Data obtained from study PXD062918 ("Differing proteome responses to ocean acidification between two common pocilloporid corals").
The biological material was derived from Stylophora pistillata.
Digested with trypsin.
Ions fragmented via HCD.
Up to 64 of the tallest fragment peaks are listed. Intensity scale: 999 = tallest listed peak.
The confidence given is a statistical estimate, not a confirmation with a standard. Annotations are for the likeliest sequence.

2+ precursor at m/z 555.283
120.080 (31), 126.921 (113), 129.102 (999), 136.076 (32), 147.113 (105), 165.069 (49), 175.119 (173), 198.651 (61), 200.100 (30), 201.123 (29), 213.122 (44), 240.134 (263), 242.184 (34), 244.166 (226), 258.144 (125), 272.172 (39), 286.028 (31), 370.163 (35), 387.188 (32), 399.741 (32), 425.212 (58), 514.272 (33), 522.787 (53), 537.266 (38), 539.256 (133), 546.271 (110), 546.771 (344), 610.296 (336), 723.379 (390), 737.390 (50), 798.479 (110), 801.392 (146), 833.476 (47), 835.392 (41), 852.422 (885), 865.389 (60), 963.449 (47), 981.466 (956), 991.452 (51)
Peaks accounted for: 136.076 immonium Y, 175.119 y_1, 240.134 b_2-18, 258.144 b_2, 370.163 b_3-17, 387.188 b_3, 425.212 y_3, 539.256 y_4, 546.271 p-18(2+), 546.771 p-17(2+), 610.296 y_5, 723.379 y_6, 835.392 y_7-17, 852.422 y_7, 963.449 y_8-18, 981.466 y_8
Interpretation: KEELANSYR [almost certain, 99%]
Modified residues: none | Elemental formula: C47H76N14O17 | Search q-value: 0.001 | Organism: Stylophora pistillata